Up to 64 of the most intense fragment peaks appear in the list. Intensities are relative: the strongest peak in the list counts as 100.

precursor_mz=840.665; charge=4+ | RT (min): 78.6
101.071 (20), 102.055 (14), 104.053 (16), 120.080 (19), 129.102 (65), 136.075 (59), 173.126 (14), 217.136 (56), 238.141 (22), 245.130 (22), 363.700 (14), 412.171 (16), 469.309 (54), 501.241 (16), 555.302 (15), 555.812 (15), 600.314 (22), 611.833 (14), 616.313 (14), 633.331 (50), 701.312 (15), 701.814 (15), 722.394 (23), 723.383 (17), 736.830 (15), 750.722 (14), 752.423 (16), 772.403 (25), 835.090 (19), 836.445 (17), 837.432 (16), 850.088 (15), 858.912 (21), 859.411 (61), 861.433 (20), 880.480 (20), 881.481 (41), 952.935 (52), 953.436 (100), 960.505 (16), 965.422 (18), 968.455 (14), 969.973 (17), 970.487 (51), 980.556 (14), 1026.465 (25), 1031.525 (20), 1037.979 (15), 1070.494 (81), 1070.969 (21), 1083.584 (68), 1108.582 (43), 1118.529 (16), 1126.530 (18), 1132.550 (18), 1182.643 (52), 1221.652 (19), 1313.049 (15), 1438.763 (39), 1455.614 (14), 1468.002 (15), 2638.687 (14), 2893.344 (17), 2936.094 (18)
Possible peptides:
* KLNIPADQVELSM[Oxidation]GMSADFQHAVEVGSTNVR (0.85)
PTMs: oxidation on M13
Calculated mass: 3358.6286 Da
Share of listed intensity explained: 32%
Bond coverage: 12 of 30
Observed mass: 3358.631 Da
Peak assignments:
953.436: y18++ iso1
469.309: b4
952.935: y18++
633.331: y6
1108.582: b10
1026.465: y19++
858.912: y16++
1031.525: y10
861.433: y8
101.071: immonium Q
880.480: b8
120.080: immonium F
1221.652: b11
1126.530: y21++
752.423: b7
104.053: immonium M
960.505: y9
102.055: immonium E

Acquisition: The sample material stems from Homo sapiens. The sample: extract: whole proteome; method: triplex SILAC (light/medium/heavy), basic reversed-phase fractionation, Q Exactive; silac mix: light lenalidomide 1 uM, medium lenalidomide 10 uM, heavy DMSO; fraction: 24. Enzyme used for proteolysis: trypsin. Tandem mass spectra were obtained by HCD.